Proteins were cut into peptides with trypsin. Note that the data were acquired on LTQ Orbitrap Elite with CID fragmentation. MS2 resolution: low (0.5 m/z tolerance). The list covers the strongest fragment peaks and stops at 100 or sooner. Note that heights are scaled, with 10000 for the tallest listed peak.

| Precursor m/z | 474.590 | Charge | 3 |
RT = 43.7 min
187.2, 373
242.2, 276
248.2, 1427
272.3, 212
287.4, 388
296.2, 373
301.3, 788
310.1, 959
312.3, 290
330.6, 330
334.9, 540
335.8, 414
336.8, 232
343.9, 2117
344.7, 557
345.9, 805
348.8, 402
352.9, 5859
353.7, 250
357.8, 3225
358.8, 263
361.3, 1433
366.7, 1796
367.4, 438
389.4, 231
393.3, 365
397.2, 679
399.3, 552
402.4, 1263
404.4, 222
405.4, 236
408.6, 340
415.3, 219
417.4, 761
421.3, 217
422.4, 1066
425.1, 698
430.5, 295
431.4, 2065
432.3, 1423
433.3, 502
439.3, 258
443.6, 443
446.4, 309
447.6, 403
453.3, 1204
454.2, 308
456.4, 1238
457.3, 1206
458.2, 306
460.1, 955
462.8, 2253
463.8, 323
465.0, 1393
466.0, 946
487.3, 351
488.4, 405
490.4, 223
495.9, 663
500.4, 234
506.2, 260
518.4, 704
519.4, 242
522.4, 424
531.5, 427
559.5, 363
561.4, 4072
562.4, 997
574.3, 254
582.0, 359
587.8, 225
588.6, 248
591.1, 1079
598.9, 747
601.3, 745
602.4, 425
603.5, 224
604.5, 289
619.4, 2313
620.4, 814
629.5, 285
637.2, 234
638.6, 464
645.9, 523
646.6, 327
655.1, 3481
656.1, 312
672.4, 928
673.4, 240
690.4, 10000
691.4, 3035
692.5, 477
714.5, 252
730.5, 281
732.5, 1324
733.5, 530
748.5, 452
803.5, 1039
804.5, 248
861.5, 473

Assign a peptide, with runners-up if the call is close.
IKM[Oxidation]ETIEEAITK (confident)

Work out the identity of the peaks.
mz,ion
690.4,y6
561.4,y5
655.1,y11^2+
357.8,b6-18^2+
691.4,y6 iso1
619.4,b5
431.4,b7^2+
366.7,b6^2+
361.3,y3
248.2,y2
432.3,y4
732.5,b6
402.4,y7^2+
591.1,y10^2+
422.4,b7-18^2+
803.5,y7
562.4,y5 iso1
672.4,y6-18
620.4,b5 iso1
345.9,y6^2+
518.4,b4
733.5,b6 iso1
433.3,y4 iso1
861.5,b7
242.2,b2
804.5,y7 iso1
519.4,b4 iso1
673.4,y6-18 iso1

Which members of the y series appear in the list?
y2, y3, y4, y5, y6, y7, y10 and y11.

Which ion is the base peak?
m/z: 690.4 | Ion: y6 | Description: the last 6 residues (EEAITK), charge 1+